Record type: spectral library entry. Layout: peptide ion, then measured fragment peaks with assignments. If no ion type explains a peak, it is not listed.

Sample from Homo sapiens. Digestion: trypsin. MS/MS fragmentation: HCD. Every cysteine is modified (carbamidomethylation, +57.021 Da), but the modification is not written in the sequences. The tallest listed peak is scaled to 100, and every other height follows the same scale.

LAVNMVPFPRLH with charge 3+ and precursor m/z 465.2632
(104.053 | 5) "M immonium"
(110.071 | 2) "H immonium"
(120.081 | 3) "F immonium"
(143.118 | 4) "internal AV-28"
(156.076 | 4) "y1"
(157.133 | 25) "a2"
(171.112 | 3) "internal AV"
(185.128 | 23) "b2"
(203.121 | 4) "internal MV-28"
(214.118 | 26) "internal VN"
(217.133 | 9) "internal PF-28"
(218.095 | 9) "internal NM-28"
(231.117 | 1) "internal MV"
(245.128 | 5) "internal PF"
(246.090 | 15) "internal NM"
(254.161 | 1) "internal PR"
(261.661 | 2) "y4^2"
(269.161 | 1) "y2"
(284.196 | 3) "b3"
(285.155 | 11) "internal AVN"
(345.158 | 25) "internal VNM"
(383.721 | 13) "y6^2"
(398.239 | 6) "b4"
(433.256 | 2) "y7^2"
(498.284 | 3) "internal PFPR"
(505.288 | 3) "y4-17"
(512.254 | 1) "b5-17"
(522.314 | 27) "y4"
(529.281 | 4) "b5"
(669.382 | 6) "y5"
(749.408 | 3) "y6-17"
(766.434 | 100) "y6"
(865.501 | 7) "y7"
(996.544 | 3) "y8"
(1110.579 | 1) "y9"
Confidence in the match: 99%